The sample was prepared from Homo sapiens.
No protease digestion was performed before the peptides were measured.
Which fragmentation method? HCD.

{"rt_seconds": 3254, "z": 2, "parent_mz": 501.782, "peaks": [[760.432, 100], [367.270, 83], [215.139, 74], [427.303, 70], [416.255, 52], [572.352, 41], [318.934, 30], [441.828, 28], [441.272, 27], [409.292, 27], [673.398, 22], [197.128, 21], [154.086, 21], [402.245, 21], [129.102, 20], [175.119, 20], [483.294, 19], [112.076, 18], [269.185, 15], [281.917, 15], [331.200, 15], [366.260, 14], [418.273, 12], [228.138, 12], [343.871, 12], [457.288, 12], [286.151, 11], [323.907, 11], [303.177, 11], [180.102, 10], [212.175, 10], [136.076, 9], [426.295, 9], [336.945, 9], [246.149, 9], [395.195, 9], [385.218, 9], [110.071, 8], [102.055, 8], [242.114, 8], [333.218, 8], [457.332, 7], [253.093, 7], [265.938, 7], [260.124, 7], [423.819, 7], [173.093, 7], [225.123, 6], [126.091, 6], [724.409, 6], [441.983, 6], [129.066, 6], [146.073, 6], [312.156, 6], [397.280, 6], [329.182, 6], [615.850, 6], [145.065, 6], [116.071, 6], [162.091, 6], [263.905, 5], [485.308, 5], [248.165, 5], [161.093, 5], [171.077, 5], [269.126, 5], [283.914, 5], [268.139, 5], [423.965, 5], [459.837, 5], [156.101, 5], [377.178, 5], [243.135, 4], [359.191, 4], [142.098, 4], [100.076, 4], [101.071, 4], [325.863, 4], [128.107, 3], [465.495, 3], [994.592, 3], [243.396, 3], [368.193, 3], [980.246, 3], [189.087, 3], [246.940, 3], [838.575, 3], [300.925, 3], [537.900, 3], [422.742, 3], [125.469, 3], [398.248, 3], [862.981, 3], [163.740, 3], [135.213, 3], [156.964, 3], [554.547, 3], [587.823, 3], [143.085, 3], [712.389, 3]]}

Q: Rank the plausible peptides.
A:
- EISTAVVQR (prob. 0.99)

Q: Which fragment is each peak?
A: 101.07 = imm(Q), 102.06 = a1, 175.12 = y1, 215.14 = a2, 225.12 = b2-H2O, 242.11 = int STA-H2O, 243.14 = b2, 260.12 = int STA, 286.15 = y2-NH3, 303.18 = y2, 312.16 = b3-H2O, 359.19 = int STAV, 385.22 = y3-NH3, 402.25 = y3, 572.35 = y5, 673.40 = y6, 760.43 = y7

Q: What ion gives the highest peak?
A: The ion y7 gives the peak at m/z 760.432; it corresponds to the last 7 residues (STAVVQR), charge 1+.

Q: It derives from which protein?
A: Formin-binding protein 4 (FNBP4, Q8N3X1), residues 795 to 803.

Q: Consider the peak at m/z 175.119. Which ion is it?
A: m/z 175.119 represents y1, namely the last residue (R), charge 1+.